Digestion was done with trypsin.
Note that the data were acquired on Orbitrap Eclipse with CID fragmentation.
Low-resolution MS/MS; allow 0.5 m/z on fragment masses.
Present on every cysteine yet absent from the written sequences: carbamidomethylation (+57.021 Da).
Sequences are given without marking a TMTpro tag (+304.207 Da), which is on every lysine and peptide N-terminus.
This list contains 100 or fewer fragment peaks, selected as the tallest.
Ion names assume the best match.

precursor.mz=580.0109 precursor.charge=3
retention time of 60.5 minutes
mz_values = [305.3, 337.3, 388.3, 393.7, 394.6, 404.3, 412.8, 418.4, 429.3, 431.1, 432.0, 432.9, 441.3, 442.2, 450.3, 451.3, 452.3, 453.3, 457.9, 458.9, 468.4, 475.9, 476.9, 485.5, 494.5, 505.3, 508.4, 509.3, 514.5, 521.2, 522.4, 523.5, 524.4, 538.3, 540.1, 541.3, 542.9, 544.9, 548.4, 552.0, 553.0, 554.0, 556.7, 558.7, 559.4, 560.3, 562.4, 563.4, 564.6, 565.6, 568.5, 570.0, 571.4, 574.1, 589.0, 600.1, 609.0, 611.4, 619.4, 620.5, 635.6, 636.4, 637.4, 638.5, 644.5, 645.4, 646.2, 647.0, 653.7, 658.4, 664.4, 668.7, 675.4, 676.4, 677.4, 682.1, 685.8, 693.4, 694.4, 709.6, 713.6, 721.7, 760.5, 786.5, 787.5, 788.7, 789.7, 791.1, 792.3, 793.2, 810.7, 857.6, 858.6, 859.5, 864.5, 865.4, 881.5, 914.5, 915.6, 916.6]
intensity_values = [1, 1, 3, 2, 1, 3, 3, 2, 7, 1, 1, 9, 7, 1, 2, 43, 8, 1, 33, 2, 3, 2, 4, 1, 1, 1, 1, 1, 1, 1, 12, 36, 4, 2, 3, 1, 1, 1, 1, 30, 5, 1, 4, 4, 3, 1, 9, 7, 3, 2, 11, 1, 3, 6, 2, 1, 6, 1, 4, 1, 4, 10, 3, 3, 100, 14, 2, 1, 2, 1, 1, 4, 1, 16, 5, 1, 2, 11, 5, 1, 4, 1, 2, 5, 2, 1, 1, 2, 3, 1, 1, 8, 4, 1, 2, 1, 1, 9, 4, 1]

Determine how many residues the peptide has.
Residue count: 12.

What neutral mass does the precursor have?
1737.011 Da; that is (m/z − 1.00728) times 3.

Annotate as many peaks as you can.
y_1+ +K (451.3) | y_2+ +A (522.4) | y_3+ +N (636.4) | y_4+ +G (693.4) | y_6++ +GM (441.3) | y_7++ +A (476.9) | b_5+ (786.5) | b_6+ +A (857.6) | b_6++ (429.3) | b_7+ +G (914.5) | b_7++ (457.9) | b_8++ +M (523.5) | b_9++ +G (552.0) | b_11++ +NA (644.5) | y_3-NH3+ (619.4) | y_4-NH3+ (676.4) | y_6-NH3++ (432.9) | y_1+ isotope (452.3) | y_3-NH3+ isotope (620.5) | y_3+ isotope (637.4) | y_4-NH3+ isotope (677.4) | y_4+ isotope (694.4) | b_5+ isotope (787.5) | b_6+ isotope (858.6) | b_7+ isotope (915.6)

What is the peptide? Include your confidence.
LSAPLAGMGNAK
Confidence: confident

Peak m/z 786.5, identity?
m/z 786.5 is labelled b_5+, which refers to the first 5 residues (LSAPL), charge 1+.

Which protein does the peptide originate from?
CLIP-associating protein 2 (CLASP2, O75122), residues 429 to 440.